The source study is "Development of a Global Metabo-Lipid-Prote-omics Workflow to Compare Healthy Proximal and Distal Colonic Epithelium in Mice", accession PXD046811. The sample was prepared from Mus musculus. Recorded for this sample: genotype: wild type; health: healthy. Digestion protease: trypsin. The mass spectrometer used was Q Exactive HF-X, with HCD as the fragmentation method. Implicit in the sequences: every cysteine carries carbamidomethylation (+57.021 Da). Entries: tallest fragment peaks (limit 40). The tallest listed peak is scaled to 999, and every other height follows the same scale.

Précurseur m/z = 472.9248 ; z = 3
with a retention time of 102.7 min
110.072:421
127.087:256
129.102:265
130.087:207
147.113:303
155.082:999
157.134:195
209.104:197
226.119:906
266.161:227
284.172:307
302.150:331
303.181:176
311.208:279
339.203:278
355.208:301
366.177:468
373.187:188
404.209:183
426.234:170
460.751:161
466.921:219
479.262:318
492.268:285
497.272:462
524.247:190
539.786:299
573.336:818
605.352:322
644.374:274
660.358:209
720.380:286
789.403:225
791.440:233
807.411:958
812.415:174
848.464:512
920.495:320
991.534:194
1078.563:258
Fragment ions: 147.11 -> y1, 284.17 -> y2, 355.21 -> y3, 492.27 -> y4, 605.35 -> y5, 303.18 -> y5 2+, 720.38 -> y6, 807.41 -> y7, 404.21 -> y7 2+, 920.50 -> y8, 460.75 -> y8 2+, 991.53 -> y9, 1078.56 -> y10, 539.79 -> y10 2+, 660.36 -> y13 2+, 155.08 -> b2, 226.12 -> b3, 339.20 -> b4, 426.23 -> b5, 497.27 -> b6, 812.42 -> b9, 129.10 -> y1-H2O, 130.09 -> y1-NH3, 266.16 -> y2-H2O, 789.40 -> y7-H2O, 479.26 -> b6-H2O, 127.09 -> a2, 311.21 -> a4, 466.92 -> prec-H2O 3+, 209.10 -> HA internal, 366.18 -> DLH internal, 110.07 -> imm H
Peptide: PGALSALSDLHAHK, 0.99
Elemental formula: C62H101N19O19
Calculated mass: 1415.7521 Da
Precursor mass error: +0.3 ppm
Neutral mass: 1415.753 Da
Cleavage: one end was not made by the enzyme
Residues whose order the peaks leave open: none